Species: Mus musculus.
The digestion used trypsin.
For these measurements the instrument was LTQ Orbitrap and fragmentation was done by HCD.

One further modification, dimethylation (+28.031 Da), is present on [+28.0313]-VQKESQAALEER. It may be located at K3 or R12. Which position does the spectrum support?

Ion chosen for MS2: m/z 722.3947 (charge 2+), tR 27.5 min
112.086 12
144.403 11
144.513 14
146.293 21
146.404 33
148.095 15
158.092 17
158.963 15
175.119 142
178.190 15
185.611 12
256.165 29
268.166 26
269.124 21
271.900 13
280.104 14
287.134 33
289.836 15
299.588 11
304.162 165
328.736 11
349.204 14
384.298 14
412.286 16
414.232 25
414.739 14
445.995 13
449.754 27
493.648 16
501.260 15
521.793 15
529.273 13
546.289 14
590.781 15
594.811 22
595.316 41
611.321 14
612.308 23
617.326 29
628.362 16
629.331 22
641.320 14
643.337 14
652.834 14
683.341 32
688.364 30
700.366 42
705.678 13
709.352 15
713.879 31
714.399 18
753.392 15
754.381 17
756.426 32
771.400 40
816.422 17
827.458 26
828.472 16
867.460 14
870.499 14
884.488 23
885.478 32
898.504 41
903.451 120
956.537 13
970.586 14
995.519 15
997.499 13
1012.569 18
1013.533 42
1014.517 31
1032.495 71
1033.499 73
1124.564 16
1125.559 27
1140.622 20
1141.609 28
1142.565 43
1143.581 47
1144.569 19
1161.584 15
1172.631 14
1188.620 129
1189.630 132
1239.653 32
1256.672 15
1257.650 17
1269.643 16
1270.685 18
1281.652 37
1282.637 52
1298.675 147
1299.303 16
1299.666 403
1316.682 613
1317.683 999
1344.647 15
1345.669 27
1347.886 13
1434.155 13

On the basis of y1 at 175.119, y2 at 304.162 and y8 at 903.451, the site that fits is K3, not R12. It is on K3, making the peptide [+28.0313]-VQK[+28.0313]ESQAALEER.

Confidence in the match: high
Annotated peaks: 112.09 is Imm-R-NH3 | 158.09 is y1-NH3 | 175.12 is y1 | 256.17 is b2 | 287.13 is y2-NH3 | 304.16 is y2 | 384.30 is a3 | 412.29 is b3 | 414.23 is b7++ | 449.75 is b8++ | 546.29 is y4 | 594.81 is y10++ | 617.33 is y5 | 628.36 is b5 | 688.36 is y6 | 713.88 is p-NH3++ | 756.43 is b6 | 816.42 is y7 | 827.46 is b7 | 870.50 is a8 | 898.50 is b8 | 903.45 is y8 | 1032.50 is y9 | 1033.50 is y9 13C | 1140.62 is b10 | 1188.62 is y10 | 1189.63 is y10 13C | 1298.68 is y11-H2O | 1299.67 is y11-NH3 | 1316.68 is y11